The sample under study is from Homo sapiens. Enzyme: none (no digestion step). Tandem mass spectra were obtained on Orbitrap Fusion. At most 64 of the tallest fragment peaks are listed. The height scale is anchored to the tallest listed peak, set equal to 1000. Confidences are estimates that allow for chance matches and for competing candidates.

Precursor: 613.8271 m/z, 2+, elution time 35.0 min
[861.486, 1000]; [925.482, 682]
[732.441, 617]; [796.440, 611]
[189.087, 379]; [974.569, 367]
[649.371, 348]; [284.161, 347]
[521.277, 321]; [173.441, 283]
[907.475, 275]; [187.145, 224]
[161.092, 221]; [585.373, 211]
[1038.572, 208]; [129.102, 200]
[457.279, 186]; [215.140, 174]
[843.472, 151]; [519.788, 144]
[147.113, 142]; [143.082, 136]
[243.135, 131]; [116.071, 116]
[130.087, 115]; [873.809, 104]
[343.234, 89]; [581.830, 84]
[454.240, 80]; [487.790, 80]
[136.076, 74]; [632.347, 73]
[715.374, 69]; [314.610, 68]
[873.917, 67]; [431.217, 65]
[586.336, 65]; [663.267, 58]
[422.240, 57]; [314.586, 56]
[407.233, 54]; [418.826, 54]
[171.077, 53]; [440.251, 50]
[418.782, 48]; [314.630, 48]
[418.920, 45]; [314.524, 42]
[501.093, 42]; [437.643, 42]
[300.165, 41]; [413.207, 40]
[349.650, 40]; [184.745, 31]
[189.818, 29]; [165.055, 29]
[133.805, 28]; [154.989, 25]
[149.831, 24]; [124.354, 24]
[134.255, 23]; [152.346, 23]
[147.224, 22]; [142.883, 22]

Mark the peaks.
y1+ at 147.113, y3+ at 407.233, y4+ at 521.277, y5+ at 649.371, y6+ at 796.440, y7+ at 925.482, y8+ at 1038.572, y8++ at 519.788, b2+ at 189.087, b4+ at 431.217, y1-H2O+ at 129.102, y1-NH3+ at 130.087, y3-CH4SO+ at 343.234, y4-CH4SO+ at 457.279, y5-CH4SO+ at 585.373, y5-NH3+ at 632.347, y6-CH4SO+ at 732.441, y7-CH4SO+ at 861.486, y7-H2O+ at 907.475, y7-H2O++ at 454.240, y8-CH4SO+ at 974.569, y8-CH4SO++ at 487.790, b2-H2O+ at 171.077, b3-H2O+ at 284.161, b4-H2O+ at 413.207, a2+ at 161.092, p-CH4SO++ at 581.830, internal-TI-CO at 187.145, internal-TI at 215.140, internal-IE at 243.135

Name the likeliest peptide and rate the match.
{"STIEFKNM(+15.99)LK": "near certain"}

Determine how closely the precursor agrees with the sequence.
The m/z should be 613.8261 in theory, so the error is +1.6 ppm.

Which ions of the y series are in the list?
y1, y3, y4, y5, y6, y7 and y8.

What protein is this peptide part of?
Regulation of nuclear pre-mRNA domain-containing protein 2 (RPRD2, Q5VT52), residues 1005 to 1014.